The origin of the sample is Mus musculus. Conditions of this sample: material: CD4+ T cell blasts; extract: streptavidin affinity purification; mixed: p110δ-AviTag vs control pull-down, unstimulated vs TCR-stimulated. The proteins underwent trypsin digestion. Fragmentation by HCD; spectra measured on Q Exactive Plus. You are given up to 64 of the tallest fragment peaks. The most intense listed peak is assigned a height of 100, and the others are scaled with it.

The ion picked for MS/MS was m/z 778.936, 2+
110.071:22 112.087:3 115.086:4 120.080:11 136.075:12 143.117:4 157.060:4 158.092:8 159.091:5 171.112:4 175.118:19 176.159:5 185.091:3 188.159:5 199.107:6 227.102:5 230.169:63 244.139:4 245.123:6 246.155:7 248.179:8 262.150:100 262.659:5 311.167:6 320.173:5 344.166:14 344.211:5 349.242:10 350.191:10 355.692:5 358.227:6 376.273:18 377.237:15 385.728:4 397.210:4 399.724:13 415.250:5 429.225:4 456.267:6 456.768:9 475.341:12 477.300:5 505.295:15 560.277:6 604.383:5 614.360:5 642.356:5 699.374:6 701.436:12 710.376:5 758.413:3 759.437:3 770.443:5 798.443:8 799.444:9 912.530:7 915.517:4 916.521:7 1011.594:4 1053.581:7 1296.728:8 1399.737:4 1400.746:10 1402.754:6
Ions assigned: y1 = 175.118, y2 = 262.150, y7 = 759.437, y9 = 915.517, b1 = 377.237, b2 = 505.295, b3 = 642.356, b4 = 699.374, b5 = 798.443, b6++ = 456.267, y1-NH3 = 158.092, y2-H2O = 244.139, y2-NH3 = 245.123, a1 = 349.242, a2 = 477.300, a3 = 614.360, a5 = 770.443, VA-CO internal = 143.117, VA internal = 171.112, Imm-H = 110.071, Imm-R-NH3 = 112.087, Imm-F = 120.080, cleaved tag = 230.169
Proposed sequence: [TMT6plex]-FQHGVIVAVDSR
Estimated confidence: 99%
Mods: a TMT 6/10/11-plex tag on the N-terminus | Formula: C67[13C]4H114N19[15N]O19 | Theoretical neutral mass: 1555.8674 Da | Matched intensity: 54% | Bonds covered: 8 of 11 | Measured neutral mass: 1555.857 Da